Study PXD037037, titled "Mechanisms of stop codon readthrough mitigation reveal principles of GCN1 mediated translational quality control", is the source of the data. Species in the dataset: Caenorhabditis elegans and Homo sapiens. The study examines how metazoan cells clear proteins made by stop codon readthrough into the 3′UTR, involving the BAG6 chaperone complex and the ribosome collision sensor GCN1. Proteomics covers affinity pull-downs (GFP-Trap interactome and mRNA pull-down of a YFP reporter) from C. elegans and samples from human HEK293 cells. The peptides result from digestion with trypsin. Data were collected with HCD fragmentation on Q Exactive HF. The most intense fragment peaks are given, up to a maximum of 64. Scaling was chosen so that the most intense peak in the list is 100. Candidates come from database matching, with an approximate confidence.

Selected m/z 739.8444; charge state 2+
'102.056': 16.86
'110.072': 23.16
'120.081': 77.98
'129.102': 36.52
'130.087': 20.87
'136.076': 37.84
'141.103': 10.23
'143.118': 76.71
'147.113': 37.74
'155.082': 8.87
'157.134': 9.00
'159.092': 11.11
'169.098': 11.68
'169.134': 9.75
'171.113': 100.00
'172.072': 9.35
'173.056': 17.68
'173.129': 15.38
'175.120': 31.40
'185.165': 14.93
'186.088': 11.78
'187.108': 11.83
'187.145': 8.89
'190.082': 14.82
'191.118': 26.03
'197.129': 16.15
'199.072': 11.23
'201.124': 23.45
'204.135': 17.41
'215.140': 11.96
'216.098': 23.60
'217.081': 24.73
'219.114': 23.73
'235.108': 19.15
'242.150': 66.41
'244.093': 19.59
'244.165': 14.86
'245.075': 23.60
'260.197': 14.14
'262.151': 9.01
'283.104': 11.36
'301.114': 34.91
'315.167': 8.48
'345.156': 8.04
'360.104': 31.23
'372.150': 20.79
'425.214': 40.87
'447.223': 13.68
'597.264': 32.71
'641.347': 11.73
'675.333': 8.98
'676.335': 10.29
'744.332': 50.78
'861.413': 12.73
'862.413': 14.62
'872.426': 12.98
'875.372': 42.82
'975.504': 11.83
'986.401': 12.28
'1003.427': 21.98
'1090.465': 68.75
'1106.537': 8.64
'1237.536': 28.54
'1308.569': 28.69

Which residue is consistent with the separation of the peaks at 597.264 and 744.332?
Delta = 147.068; match: phenylalanine (F) (residue mass 147.068).

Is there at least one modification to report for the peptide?
The answer is no.

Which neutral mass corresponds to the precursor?
1477.674 Da, from (m/z − 1.00728) × 2.

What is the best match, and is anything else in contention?
AVAFSQMFGDYSR - 99%

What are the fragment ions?
- 175.120: y1 +R
- 262.151: y2 +S
- 425.214: y3 +Y
- 597.264: y5 +GD
- 744.332: y6 +F
- 875.372: y7 +M
- 1003.427: y8 +Q
- 1090.465: y9 +S
- 1237.536: y10 +F
- 1308.569: y11 +A
- 171.113: b2 +AV
- 242.150: b3 +A
- 986.401: y8-NH3
- 143.118: a2
- 191.118: internal-AF-CO
- 216.098: internal-SQ
- 219.114: internal-AF
- 235.108: internal-FS
- 120.081: F immonium
- 136.076: Y immonium
Probable co-eluting peptide: DGQAMLWDLNEGK (2+, m/z 738.85): y1 147.113, b2 173.056, y2 204.135, b3 301.114, b4 372.150, y4 447.223, y6 675.333, y7 861.413